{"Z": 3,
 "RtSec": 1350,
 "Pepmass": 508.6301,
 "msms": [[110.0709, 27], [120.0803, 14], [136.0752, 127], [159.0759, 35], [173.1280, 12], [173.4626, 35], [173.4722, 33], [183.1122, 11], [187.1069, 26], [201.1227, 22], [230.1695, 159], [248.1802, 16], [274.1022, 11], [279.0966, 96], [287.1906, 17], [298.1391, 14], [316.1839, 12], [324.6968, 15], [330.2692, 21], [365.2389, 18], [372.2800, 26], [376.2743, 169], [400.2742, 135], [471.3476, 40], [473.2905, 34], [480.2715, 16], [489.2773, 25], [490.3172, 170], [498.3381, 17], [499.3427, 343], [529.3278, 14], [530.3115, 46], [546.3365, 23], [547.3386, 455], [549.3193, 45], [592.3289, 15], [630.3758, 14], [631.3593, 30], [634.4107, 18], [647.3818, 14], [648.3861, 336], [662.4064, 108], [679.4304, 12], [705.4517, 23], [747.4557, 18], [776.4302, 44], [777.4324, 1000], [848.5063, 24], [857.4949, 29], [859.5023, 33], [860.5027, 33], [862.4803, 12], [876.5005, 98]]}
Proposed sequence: [TMT6plex]-GLVYDVTGNK[TMT6plex], probability 99%
Backbone bonds with an ion: 9 of 9
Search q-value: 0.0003
Protein match: Putative heme binding protein (CTHT_0052070, G0SDK1)
Protein's organism: Chaetomium thermophilum
Measured neutral mass: 1522.868 Da
Residues whose order the peaks leave open: none
Peak assignments: {"376.2743": "y1 +K[TMT6plex]", "490.3172": "y2 +N", "547.3386": "y3 +G", "648.3861": "y4 +T", "324.6968": "y4(2+)", "747.4557": "y5 +V", "862.4803": "y6 +D", "287.1906": "b1 +[TMT6plex]-G", "400.2742": "b2 +L", "499.3427": "b3 +V", "662.4064": "b4 +Y", "777.4324": "b5 +D", "876.5005": "b6 +V", "473.2905": "y2-NH3", "529.3278": "y3-H2O", "530.3115": "y3-NH3", "630.3758": "y4-H2O", "631.3593": "y4-NH3", "316.1839": "y4-NH3(2+)", "372.2800": "a2", "471.3476": "a3", "634.4107": "a4", "848.5063": "a6", "159.0759": "internal TG", "173.1280": "internal VT-CO", "183.1122": "internal VT-H2O", "201.1227": "internal VT", "279.0966": "internal YD", "136.0752": "imm. Y", "230.1695": "tag ion"}

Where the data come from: The biological source of the sample is Thermochaetoides thermophila. The sample: strain: CGMCC 3.17990; material: mycelium; medium: CCM medium; time: 3 days growth; temperature: 30, 50 and 55 °C mixed in one TMT set; fraction: 11. The proteins were cleaved with trypsin. Fragmentation was carried out by HCD, with Q Exactive Plus as the instrument.